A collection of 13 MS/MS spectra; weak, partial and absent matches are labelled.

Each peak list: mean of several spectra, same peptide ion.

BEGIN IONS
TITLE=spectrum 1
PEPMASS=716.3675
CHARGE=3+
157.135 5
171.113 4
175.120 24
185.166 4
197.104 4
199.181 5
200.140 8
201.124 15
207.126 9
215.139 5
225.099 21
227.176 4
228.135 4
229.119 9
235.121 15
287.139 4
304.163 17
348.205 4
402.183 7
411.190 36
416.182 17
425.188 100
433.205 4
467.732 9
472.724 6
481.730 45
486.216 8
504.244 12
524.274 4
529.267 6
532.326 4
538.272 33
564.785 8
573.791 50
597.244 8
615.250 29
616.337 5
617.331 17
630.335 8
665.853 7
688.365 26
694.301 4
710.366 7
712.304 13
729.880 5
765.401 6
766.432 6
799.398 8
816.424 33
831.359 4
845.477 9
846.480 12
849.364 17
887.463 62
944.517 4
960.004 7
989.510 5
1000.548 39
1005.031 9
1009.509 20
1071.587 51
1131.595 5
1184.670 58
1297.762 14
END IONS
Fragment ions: 175.120 y1 +R | 304.163 y2 +E | 433.205 y3 +E | 504.244 y4 +A | 617.331 y5 +I | 688.365 y6 +A | 816.424 y7 +Q | 887.463 y8 +A | 1000.548 y9 +I | 1071.587 y10 +A | 1184.670 y11 +L | 1297.762 y12 +I | 766.432 y14(2+) +PH | 225.099 b2 +HS | 287.139 y2-17 | 416.182 y3-17 | 799.398 y7-17 | 197.104 a2 | 710.366 prec-18(3+) | 199.181 internal IL-28 | 207.126 internal PH-28 | 227.176 internal IL | 235.121 internal PH | 348.205 internal PHI | 532.326 internal PHILA
Sequence: HSFN[Deamidated]EPHILAIAQAIAEER
Conf.: 90%
Could also be: HSFNEPHILAIAQ[Deamidated]AIAEER (confidence 10%)
The peaks do not settle the modification site.
Calculated mass: 2146.0807 Da
From protein: Phosphoglucomutase (pgm, P36938)

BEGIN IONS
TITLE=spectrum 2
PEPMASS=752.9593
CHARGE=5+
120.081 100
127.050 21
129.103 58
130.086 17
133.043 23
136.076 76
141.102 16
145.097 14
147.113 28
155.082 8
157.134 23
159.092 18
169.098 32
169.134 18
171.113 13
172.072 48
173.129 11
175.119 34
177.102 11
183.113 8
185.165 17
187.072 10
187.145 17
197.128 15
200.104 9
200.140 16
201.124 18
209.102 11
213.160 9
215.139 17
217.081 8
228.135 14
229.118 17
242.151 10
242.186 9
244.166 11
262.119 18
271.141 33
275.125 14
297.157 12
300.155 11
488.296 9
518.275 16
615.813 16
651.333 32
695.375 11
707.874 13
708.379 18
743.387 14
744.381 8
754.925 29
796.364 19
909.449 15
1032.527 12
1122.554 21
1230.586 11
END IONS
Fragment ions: 147.113 y1 +K | 518.275 y4 +YHA | 796.364 y6 +YD | 909.449 y7 +L | 275.125 b2 +HH | 695.375 b6 | 615.813 b10(2+) | 651.333 b11(2+) +A | 707.874 b12(2+) +L | 743.387 b13(2+) +A | 129.103 y1-18 | 130.086 y1-17 | 200.140 y2-18 | 201.124 y2-17 | 300.155 internal ALD | 120.081 F immonium | 133.043 C(cam) immonium | 136.076 Y immonium | 708.379 b12(2+) iso1
Sequence: HHVAIHPFYQALALDTPAIC[Carbamidomethyl]C[Carbamidomethyl]N[Deamidated]GTYLYDYHAK
Conf.: 90%
Calculated mass: 3759.7603 Da
From protein: Pyridoxal phosphate phosphatase YbhA (ybhA, P21829)

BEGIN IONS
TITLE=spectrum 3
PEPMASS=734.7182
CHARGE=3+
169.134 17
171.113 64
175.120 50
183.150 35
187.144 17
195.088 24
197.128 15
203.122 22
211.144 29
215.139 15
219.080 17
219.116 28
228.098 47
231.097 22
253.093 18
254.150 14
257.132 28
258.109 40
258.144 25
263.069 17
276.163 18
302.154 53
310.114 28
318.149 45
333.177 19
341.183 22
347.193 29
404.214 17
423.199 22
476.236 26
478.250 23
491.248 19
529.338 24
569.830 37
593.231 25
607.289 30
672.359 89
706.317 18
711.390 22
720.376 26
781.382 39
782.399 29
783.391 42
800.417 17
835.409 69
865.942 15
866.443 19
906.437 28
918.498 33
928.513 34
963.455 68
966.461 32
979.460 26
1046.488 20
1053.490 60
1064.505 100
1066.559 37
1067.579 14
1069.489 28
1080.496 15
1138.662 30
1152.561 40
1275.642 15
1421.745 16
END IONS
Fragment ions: 347.193 y3 +AEK | 476.236 y4 +E | 672.359 y6 +PV | 800.417 y7 +Q | 928.513 y8 +K | 1138.662 y10 +PL | 569.830 y10(2+) | 711.390 y13(2+) +PAD | 865.942 y16(2+) +GHD | 781.382 b8 | 1064.505 b11 +PAD | 258.144 y2-18 | 782.399 y7-18 | 783.391 y7-17 | 228.098 b3-18 | 341.183 b4-18 | 1046.488 b11-18 | 310.114 internal GHD | 423.199 internal LGHD | 866.443 y16(2+) iso1
Sequence: GSTLLGHDPADPLKQPVEAEK
Conf.: 70%
Could also be: GSTLLGHDPAN[Deamidated]PLKQPVEAEK (confidence 20%)

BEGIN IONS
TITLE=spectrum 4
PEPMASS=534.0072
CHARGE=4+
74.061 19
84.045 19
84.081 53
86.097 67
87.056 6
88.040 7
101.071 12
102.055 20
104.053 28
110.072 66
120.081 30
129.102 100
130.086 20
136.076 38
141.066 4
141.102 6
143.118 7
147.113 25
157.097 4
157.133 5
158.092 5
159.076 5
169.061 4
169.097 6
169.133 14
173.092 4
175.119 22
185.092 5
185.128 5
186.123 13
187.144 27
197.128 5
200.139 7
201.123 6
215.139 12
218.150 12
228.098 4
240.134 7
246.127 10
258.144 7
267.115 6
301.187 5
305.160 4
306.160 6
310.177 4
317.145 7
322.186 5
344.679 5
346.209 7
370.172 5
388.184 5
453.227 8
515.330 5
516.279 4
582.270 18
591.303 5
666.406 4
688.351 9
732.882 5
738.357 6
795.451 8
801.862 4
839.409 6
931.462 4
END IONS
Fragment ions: 147.113 y1 +K | 74.061 y1(2+) | 591.303 y5 | 688.351 y6 +P | 344.679 y6(2+) | 582.270 y10(2+) | 801.862 y13(2+) +YEF | 186.123 b2 +GK | 129.102 y1-18 | 130.086 y1-17 | 258.144 y2-18 | 169.097 b2-17 | 157.097 internal PS-28 | 185.092 internal PS | 187.144 internal TL-28 | 197.128 internal TL-18 | 215.139 internal TL | 84.045 E-18 immonium | 84.081 K-17 immonium | 86.097 L/I immonium | 87.056 N immonium | 102.055 E immonium | 104.053 M immonium | 110.072 H immonium | 120.081 F immonium | 136.076 Y immonium
Sequence: GKTLMYEFNHSHPSEVEK
Conf.: 90%
Calculated mass: 2131.9997 Da
From protein: Galactoside O-acetyltransferase (lacA, P07464)

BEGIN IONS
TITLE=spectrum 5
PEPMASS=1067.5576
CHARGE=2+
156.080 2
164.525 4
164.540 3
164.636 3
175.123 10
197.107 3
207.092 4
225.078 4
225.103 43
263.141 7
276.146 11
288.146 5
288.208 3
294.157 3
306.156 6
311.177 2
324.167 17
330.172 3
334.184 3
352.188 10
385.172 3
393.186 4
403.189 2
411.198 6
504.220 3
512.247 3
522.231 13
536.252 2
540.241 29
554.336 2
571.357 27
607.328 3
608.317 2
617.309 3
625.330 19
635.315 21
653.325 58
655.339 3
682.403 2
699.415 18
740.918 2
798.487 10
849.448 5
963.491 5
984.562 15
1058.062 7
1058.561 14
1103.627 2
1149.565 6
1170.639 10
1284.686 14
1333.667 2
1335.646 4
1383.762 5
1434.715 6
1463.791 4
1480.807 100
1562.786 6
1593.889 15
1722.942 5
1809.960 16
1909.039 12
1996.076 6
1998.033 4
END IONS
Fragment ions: 571.357 y5 | 699.415 y6 +Q | 798.487 y7 +V | 984.562 y8 +W | 1170.639 y9 +W | 324.167 b3 +HSV | 411.198 b4 +S | 540.241 b5 +E | 653.325 b6 +L | 849.448 b8 +PV | 554.336 y5-17 | 1463.791 y12-18 | 306.156 b3-18 | 393.186 b4-18 | 522.231 b5-18 | 635.315 b6-18 | 512.247 a5 | 625.330 a6 | 1058.561 prec-18(2+) | 403.189 internal SVSE
Sequence: HSVSELPVN[Deamidated]WWVQPSVIR
Conf.: 99%
Calculated mass: 2133.1007 Da
From protein: Antigen 43 (flu, P39180)

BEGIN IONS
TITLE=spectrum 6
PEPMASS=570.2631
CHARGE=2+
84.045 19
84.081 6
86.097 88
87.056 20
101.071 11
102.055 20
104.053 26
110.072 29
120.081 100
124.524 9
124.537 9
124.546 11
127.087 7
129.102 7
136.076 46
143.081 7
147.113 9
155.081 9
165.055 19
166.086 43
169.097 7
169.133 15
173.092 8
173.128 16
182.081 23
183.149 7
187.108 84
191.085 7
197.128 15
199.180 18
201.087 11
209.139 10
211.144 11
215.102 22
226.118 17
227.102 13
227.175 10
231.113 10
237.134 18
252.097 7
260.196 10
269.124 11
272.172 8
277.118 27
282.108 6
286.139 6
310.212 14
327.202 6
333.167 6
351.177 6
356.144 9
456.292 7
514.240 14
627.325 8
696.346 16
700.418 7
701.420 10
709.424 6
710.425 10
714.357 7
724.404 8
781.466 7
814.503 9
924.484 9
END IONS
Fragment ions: 166.086 y1 +F | 237.134 b2 +HV | 351.177 b3 +N | 514.240 b4 +Y | 627.325 b5 +I | 714.357 b6 +S | 277.118 y2-18 | 333.167 b3-18 | 696.346 b6-18 | 209.139 a2 | 84.045 E-18 immonium | 86.097 L/I immonium | 87.056 N immonium | 102.055 E immonium | 104.053 M immonium | 110.072 H immonium | 120.081 F immonium | 136.076 Y immonium
Sequence: HVNYISMEF
Conf.: 99%
Calculated mass: 1138.5117 Da
From protein: Maltodextrin phosphorylase (malP, P00490)

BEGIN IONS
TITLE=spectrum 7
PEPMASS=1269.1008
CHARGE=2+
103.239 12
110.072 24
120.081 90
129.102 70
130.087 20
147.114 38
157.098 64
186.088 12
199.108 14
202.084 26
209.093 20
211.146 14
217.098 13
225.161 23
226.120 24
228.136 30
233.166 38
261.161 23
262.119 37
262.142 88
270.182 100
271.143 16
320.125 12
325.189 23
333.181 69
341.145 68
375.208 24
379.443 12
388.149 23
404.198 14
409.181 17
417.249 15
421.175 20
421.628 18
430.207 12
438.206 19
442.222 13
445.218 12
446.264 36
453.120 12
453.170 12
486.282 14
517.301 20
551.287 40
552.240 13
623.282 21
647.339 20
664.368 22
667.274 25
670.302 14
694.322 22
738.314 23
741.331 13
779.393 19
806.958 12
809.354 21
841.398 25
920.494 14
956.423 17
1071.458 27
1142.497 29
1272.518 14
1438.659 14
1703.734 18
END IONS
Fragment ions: 147.114 y1 +K | 262.142 y2 +D | 333.181 y3 +A | 446.264 y4 +I | 517.301 y5 +A | 920.494 y9 | 157.098 b2 +GV | 270.182 b3 +L | 417.249 b4 +F | 809.354 b15(2+) | 130.087 y1-17 | 129.102 a2 | 320.125 internal FN[Deamidated]G | 375.208 internal LFN | 388.149 internal NSGE | 404.198 internal AAFN | 409.181 internal HEAA | 421.175 internal SGEF | 453.170 internal DHEA | 110.072 H immonium | 120.081 F immonium
Sequence: GVLFNSGEFN[Deamidated]GLDHEAAFNAIADK
Conf.: 70%
Could also be: GVLFN[Deamidated]SGEFNGLDHEAAFNAIADK (confidence 10%); GVLFNSGEFNGLDHEAAFN[Deamidated]AIADK (confidence 10%)
The peaks do not settle the modification site.
From protein: Leucine--tRNA ligase (leuS, P07813)

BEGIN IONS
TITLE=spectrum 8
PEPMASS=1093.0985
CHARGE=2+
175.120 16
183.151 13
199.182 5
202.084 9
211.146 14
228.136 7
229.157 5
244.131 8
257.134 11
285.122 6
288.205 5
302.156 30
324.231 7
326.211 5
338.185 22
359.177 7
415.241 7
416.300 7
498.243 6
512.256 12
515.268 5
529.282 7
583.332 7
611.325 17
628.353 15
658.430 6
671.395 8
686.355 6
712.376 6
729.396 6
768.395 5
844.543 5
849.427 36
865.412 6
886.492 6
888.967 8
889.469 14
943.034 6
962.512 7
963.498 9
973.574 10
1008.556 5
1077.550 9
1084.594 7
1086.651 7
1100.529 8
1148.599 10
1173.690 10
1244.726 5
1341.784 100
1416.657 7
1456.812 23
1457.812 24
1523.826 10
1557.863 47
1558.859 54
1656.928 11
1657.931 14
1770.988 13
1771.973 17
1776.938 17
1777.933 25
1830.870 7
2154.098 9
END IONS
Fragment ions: 175.120 y1 +R | 288.205 y2 +I | 416.300 y3 +K | 658.430 y5 +LE | 973.574 y8 +ESV | 1086.651 y9 +I | 1173.690 y10 +S | 1244.726 y11 +A | 1341.784 y12 +P | 671.395 y12(2+) | 1456.812 y13 +D | 1557.863 y14 +T | 1656.928 y15 +V | 1770.988 y16 +N | 302.156 b3 +GLM | 415.241 b4 +L | 529.282 b5 +N | 628.353 b6 +V | 729.396 b7 +T | 512.256 b5-17 | 611.325 b6-17 | 712.376 b7-17 | 1084.594 prec-17(2+) | 228.136 internal LN | 359.177 internal MLN | 1457.812 y13 iso1 | 1558.859 y14 iso1 | 1657.931 y15 iso1 | 1771.973 y16 iso1
Sequence: GLMLNVTDPASIESVLEKIR
Conf.: 99%
Calculated mass: 2184.1824 Da
From protein: 3-oxoacyl-[acyl-carrier-protein] reductase FabG (fabG, P0AEK2)

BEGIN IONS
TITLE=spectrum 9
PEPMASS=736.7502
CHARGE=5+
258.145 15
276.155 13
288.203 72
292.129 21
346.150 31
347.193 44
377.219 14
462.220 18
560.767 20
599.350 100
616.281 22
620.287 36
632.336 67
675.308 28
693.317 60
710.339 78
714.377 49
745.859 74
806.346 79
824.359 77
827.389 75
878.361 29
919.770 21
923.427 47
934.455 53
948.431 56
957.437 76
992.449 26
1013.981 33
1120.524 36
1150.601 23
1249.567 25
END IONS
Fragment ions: 276.155 y2 +EK | 347.193 y3 +A | 462.220 y4 +D | 620.287 y6 +SA | 806.346 y8 +AD | 934.455 y9 +K | 1120.524 y10 +W | 560.767 y10(2+) | 1249.567 y11 +E | 710.339 y13(2+) +GI | 745.859 y14(2+) +A | 827.389 y15(2+) +Y | 919.770 y24(3+) | 693.317 b6 | 824.359 b7 +M | 923.427 b8 +V | 957.437 b16(2+) | 1013.981 b17(2+) +I | 258.145 y2-18 | 616.281 y11-18(2+) | 346.150 b3-18 | 675.308 b6-18 | 948.431 b16-18(2+) | 292.129 internal YAG
Sequence: HPELTDMVIFRENSEDIYAGIEWKADSADAEK
Conf.: 90%
Calculated mass: 3678.7148 Da
From protein: Isocitrate dehydrogenase [NADP] (icd, P08200)

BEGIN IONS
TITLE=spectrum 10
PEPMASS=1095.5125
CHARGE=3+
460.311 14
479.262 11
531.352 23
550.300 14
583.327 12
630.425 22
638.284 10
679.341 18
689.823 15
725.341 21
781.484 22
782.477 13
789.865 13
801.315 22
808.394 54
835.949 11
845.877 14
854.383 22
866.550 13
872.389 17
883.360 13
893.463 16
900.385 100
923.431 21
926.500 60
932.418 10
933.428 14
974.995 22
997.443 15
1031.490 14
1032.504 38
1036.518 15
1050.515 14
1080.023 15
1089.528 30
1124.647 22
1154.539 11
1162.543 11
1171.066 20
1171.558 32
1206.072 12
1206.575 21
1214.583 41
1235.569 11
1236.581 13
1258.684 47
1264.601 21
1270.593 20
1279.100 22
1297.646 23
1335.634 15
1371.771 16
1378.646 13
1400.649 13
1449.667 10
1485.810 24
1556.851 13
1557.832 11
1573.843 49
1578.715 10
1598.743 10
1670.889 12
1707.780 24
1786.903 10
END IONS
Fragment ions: 460.311 y4 | 531.352 y5 +A | 630.425 y6 +V | 866.550 y8 +HV | 1258.684 y11 +YND | 1371.771 y12 +L | 1485.810 y13 +N | 1556.851 y14 +A | 1670.889 y15 +N | 835.949 y15(2+) | 893.463 y16(2+) +D | 974.995 y17(2+) +Y | 1032.504 y18(2+) +D | 1089.528 y19(2+) +N | 1171.066 y20(2+) +Y | 1214.583 y21(2+) +S | 1279.100 y22(2+) +E | 1335.634 y23(2+) +L | 1162.543 y20-17(2+) | 1206.072 y21-17(2+) | 1270.593 y22-17(2+) | 1171.558 y20(2+) iso1 | 1206.575 y21-17(2+) iso1 | 1557.832 y14 iso1
Sequence: GLN[Deamidated]AEELESYNDYDNANLYNDHVVASLIK
Conf.: 99%
Calculated mass: 3283.5157 Da
From protein: Phosphoethanolamine transferase EptC (eptC, P0CB39)

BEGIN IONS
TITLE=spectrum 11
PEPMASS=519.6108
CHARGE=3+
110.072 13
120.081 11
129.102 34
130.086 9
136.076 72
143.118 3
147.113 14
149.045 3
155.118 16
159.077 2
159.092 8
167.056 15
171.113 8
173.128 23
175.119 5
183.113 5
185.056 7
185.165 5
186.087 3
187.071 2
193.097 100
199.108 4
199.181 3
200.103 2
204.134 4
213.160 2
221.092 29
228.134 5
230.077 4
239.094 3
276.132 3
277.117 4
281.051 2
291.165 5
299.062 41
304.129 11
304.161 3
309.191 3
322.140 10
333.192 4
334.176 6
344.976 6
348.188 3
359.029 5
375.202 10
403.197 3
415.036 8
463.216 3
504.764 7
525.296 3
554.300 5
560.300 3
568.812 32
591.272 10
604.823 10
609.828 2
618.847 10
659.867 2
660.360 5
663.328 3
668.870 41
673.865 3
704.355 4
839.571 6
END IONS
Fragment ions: 147.113 y1 +K | 525.296 y8(2+) | 568.812 y9(2+) +S | 668.870 y11(2+) +TV | 221.092 b2 +GY | 322.140 b3 +T | 129.102 y1-18 | 130.086 y1-17 | 560.300 y9-17(2+) | 609.828 y10-17(2+) | 659.867 y11-18(2+) | 660.360 y11-17(2+) | 304.129 b3-18 | 403.197 b4-18 | 193.097 a2 | 348.188 internal SIF | 375.202 internal IFN | 120.081 F immonium | 136.076 Y immonium
Sequence: GYTVSIFNRSREK
Conf.: 90%
Calculated mass: 1555.8107 Da
From protein: 6-phosphogluconate dehydrogenase, decarboxylating (gnd, P00350)

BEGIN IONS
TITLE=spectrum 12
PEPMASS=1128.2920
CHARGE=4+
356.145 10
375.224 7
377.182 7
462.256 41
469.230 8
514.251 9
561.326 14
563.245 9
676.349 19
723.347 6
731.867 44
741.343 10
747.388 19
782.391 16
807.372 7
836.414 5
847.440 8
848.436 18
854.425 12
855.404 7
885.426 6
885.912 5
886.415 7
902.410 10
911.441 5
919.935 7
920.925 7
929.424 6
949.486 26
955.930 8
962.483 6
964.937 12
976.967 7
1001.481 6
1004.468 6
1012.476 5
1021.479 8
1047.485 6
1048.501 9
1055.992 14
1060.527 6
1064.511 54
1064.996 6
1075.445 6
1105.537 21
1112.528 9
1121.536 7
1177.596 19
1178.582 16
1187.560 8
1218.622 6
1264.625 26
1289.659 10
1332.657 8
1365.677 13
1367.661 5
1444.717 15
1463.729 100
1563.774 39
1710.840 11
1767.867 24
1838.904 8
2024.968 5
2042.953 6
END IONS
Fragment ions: 375.224 y3 +LDK | 462.256 y4 +S | 561.326 y5 +V | 676.349 y6 +D | 747.388 y7 +A | 848.436 y8 +T | 949.486 y9 +T | 1064.511 y10 +D | 1177.596 y11 +I | 1264.625 y12 +S | 1365.677 y13 +T | 731.867 y14(2+) +P | 1563.774 y15 +T | 782.391 y15(2+) | 1710.840 y16 +F | 1767.867 y17 +G | 1838.904 y18 +A | 2024.968 y20 +GE | 741.343 b7 | 854.425 b8 +I | 911.441 b9 +G | 1332.657 b14 | 929.424 b18(2+) | 964.937 b19(2+) +A | 1021.479 b20(2+) +L | 1064.996 b21(2+) +S | 1121.536 b22(2+) +L | 1047.485 y10-17 | 1444.717 y14-18 | 1004.468 y20-17(2+) | 1060.527 y21-18(2+) | 836.414 b8-18 | 955.930 b19-18(2+) | 1012.476 b20-18(2+) | 1055.992 b21-18(2+) | 1112.528 b22-18(2+) | 356.145 internal PEE | 377.182 internal AGFT | 469.230 internal PEEL | 514.251 internal PTSID | 1178.582 y11 iso1
Sequence: GTNPEELIGAAHAAC[Carbamidomethyl]FSMALSLMLGEAGFTPTSIDTTADVSLDK
Conf.: 99%
Calculated mass: 4509.1390 Da
From protein: Peroxiredoxin OsmC (osmC, P0C0L2)

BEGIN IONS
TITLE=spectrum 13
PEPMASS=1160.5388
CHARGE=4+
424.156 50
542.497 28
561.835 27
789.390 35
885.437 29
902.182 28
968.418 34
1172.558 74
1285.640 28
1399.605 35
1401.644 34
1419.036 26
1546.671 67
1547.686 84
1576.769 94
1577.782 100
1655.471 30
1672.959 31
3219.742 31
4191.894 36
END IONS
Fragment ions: 885.437 y7 | 1172.558 y9 +TW | 1285.640 y10 +L | 1576.769 y13 +PGH | 424.156 b4 | 968.418 b9 | 1399.605 b13 | 1546.671 b14 +F | 1547.686 b14 iso1 | 1577.782 y13 iso1
Sequence: HGDNPLNGYSIC[Carbamidomethyl]AFPDAADKQTPEIGYMPGHLTWYFGEELK
Conf.: 60%

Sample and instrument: Sample: Escherichia coli. The data were collected using HCD fragmentation.